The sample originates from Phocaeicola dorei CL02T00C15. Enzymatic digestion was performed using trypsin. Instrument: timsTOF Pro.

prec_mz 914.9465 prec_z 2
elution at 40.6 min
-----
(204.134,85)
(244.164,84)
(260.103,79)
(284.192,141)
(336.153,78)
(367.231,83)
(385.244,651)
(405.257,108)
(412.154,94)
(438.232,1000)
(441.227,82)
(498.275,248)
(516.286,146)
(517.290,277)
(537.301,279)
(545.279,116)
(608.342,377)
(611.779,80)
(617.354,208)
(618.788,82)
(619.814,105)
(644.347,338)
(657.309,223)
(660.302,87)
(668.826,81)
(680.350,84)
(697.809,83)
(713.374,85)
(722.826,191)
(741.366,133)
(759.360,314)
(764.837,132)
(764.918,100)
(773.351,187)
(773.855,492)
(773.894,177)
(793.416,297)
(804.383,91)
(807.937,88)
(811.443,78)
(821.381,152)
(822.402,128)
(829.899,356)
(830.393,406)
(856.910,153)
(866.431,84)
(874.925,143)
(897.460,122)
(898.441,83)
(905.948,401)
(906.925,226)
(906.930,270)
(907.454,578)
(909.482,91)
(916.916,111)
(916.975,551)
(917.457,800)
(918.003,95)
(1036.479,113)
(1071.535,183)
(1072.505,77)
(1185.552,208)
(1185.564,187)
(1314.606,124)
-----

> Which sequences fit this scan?
VALTMQDYNNAAVYAGK
How sure: near certain
Alternative assignments: nothing close

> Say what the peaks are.
y2 = 204.134, internal-MQ = 260.103, b3 = 284.192, b4-H2O = 367.231, b4 = 385.244, y4 = 438.232, b5-H2O = 498.275, b5 = 516.286, y5 = 537.301, y6 = 608.342, b6 = 644.347, y12(2+) = 657.309, y13(2+) = 722.826, b7-H2O = 741.366, b7 = 759.360, y14-NH3(2+) = 764.837, y14(2+) = 773.351, y8 = 793.416, y15-NH3(2+) = 821.381, y15(2+) = 829.899, y15(2+) M+1 = 830.393, y16-NH3(2+) = 856.910, p-H2O(2+) = 905.948, y9 = 907.454, b9 = 1036.479, y11 = 1185.552